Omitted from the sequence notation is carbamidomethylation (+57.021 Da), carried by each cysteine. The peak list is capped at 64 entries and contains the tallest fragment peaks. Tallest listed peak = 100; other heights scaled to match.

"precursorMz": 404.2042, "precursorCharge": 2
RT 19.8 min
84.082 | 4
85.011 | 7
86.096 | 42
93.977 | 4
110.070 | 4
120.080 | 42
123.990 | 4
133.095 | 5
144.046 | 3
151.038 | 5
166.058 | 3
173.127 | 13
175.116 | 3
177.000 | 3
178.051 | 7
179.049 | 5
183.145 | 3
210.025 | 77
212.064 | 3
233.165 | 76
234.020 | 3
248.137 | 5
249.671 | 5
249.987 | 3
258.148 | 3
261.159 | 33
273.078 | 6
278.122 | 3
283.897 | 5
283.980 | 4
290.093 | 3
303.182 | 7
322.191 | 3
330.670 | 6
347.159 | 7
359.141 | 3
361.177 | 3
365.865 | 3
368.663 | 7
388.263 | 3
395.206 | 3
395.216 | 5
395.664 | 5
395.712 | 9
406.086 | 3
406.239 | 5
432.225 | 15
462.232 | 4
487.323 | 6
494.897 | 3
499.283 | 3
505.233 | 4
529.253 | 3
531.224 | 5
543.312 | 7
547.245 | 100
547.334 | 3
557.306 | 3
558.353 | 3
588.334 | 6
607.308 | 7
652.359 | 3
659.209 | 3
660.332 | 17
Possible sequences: {"IFDEAGR": 0.65, "FIDEAGR": 0.05}
The peaks leave doubt about the order of one residue pair.
Labelled peaks under the best match:
84.082 | 4 = unknown
85.011 | 7 = unknown
86.096 | 42 = imm. L/I
93.977 | 4 = unknown
110.070 | 4 = unknown
120.080 | 42 = imm. F
123.990 | 4 = unknown
133.095 | 5 = unknown
144.046 | 3 = unknown
151.038 | 5 = unknown
166.058 | 3 = unknown
173.127 | 13 = unknown
175.116 | 3 = y1
177.000 | 3 = unknown
178.051 | 7 = unknown
179.049 | 5 = unknown
183.145 | 3 = unknown
210.025 | 77 = unknown
212.064 | 3 = unknown
233.165 | 76 = a2
234.020 | 3 = unknown
248.137 | 5 = unknown
249.671 | 5 = unknown
249.987 | 3 = unknown
258.148 | 3 = unknown
261.159 | 33 = b2
273.078 | 6 = unknown
278.122 | 3 = unknown
283.897 | 5 = unknown
283.980 | 4 = unknown
290.093 | 3 = unknown
303.182 | 7 = y3
322.191 | 3 = unknown
330.670 | 6 = unknown
347.159 | 7 = unknown
359.141 | 3 = unknown
361.177 | 3 = unknown
365.865 | 3 = unknown
368.663 | 7 = unknown
388.263 | 3 = unknown
395.206 | 3 = unknown
395.216 | 5 = unknown
395.664 | 5 = unknown
395.712 | 9 = unknown
406.086 | 3 = unknown
406.239 | 5 = unknown
432.225 | 15 = y4
462.232 | 4 = unknown
487.323 | 6 = unknown
494.897 | 3 = unknown
499.283 | 3 = unknown
505.233 | 4 = b4
529.253 | 3 = unknown
531.224 | 5 = unknown
543.312 | 7 = unknown
547.245 | 100 = y5
547.334 | 3 = unknown
557.306 | 3 = unknown
558.353 | 3 = unknown
588.334 | 6 = unknown
607.308 | 7 = unknown
652.359 | 3 = unknown
659.209 | 3 = unknown
660.332 | 17 = unknown

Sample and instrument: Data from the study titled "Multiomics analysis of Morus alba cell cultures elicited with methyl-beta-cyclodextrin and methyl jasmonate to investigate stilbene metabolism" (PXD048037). Sampled organism(s): Morus alba. Sample conditions: material: suspension culture cells; extract: total protein, phenol extraction, tryptic digest. Cleavage enzyme: trypsin. Run on 6550 iFunnel Q-TOF LC/MS, fragmented with CID.